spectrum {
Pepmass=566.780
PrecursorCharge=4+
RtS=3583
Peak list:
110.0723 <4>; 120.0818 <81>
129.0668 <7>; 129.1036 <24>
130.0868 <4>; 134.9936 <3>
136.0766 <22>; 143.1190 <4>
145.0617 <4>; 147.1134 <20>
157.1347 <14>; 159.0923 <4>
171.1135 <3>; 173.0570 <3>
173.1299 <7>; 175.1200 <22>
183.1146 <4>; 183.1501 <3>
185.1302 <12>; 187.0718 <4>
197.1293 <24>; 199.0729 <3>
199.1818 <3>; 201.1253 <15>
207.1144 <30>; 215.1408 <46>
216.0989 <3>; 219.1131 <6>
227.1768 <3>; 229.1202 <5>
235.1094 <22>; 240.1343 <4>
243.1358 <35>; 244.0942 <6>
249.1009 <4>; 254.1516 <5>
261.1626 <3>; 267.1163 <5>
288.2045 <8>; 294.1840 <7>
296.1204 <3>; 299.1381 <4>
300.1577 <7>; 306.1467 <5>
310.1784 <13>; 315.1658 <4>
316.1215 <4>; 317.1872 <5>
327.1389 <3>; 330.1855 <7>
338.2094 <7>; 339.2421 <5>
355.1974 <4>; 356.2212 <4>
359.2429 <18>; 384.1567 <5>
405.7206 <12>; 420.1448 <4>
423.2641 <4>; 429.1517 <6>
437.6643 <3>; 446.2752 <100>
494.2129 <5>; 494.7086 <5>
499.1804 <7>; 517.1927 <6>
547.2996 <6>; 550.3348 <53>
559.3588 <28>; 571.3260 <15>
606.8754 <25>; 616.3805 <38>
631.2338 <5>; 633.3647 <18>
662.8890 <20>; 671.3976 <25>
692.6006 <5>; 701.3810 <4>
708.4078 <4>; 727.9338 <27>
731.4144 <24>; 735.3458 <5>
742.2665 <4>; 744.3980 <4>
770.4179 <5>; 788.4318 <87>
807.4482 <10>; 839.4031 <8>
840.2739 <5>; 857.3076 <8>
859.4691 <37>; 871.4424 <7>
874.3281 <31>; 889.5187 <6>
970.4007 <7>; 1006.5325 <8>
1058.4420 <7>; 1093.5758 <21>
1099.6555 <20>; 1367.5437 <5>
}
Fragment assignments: 446.28 (y4); 788.43 (y8); 120.08 (imm(F)); 616.38 (y6); 859.47 (y9); 874.33 (b8); 207.11 (int SF-CO); 559.36 (y5); 731.41 (y7); 175.12 (y1); 235.11 (int SF); 1093.58 (y11); 359.24 (y3); 201.13 (int IS); 157.13 (int LA-CO); 185.13 (int LA); 288.20 (y2); 1006.53 (y10); 300.16 (int DLA); 129.07 (int AG); 499.18 (b5-H2O); 173.13 (int IS-CO); 1058.44 (b10); 517.19 (b5); 244.09 (int QD); 219.11 (int FA); 306.15 (int SFA); 770.42 (y8-H2O); 229.12 (int DL); 384.16 (b4-H2O); 631.23 (b6); 744.40 (y15-H2O++); 742.27 (b7-NH3); 183.11 (int IS-H2O); 143.12 (int GL-CO); 187.07 (int GE); 145.06 (int SG); 171.11 (int GL); 199.07 (b2-NH3); 216.10 (b2); 173.06 (int GN[Deamidated])
Peptide: QSGEDNQDLAISFAGN[Deamidated]GLSALR, 0.99
Molecular formula: C94H150N28O37 | Bonds covered: 16 of 21 | From protein: Defensin alpha 5 (DEFA5, Q01523) | Species: Homo sapiens | Order taken from the database: Q1-S2, G3-D5, Q7-D8, L9-A10

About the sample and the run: The specimen is from Homo sapiens. The sample was digested using trypsin. Tandem mass spectra were obtained by HCD.